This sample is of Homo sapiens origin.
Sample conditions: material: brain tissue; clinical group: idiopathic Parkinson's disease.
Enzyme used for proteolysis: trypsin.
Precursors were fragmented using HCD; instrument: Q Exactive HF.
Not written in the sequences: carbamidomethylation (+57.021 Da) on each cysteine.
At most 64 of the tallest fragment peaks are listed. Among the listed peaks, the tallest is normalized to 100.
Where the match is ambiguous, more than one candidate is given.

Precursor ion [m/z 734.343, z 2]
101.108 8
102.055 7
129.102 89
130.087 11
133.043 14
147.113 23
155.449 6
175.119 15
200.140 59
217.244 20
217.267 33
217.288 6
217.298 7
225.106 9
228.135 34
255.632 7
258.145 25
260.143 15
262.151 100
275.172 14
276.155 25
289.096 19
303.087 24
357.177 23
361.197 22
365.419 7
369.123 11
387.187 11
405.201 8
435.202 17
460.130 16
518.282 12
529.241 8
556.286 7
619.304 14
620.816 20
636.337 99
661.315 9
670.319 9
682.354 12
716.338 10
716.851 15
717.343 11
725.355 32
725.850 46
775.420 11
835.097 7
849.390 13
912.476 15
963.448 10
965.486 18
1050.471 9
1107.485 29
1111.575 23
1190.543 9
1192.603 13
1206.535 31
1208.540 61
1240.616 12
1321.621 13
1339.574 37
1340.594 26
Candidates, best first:
- KMTGSNTEEIDSR: high, 99%
Explained intensity: 29%
Fragment ions: a_1 (101.108), imm. E (102.055), y_1 (175.119), b_2 (260.143), y_2 (262.151), b_3 (361.197), y_5 (619.304), b_8 (849.390), y_8 (963.448), y_9 (1050.471), y_10 (1107.485), y_11-H2O (1190.543), b_11 (1206.535), y_11 (1208.540), y_12 (1339.574)
Another precursor seems to contribute: NLEAQHKELEEK [z=2] - y_1 (147.113), b_2 (228.135), y_2 (276.155), b_3 (357.177), y_3 (405.201), y_4 (518.282), y_6 (775.420), y_7 (912.476), y_9 (1111.575), b_10 (1192.603), y_10 (1240.616)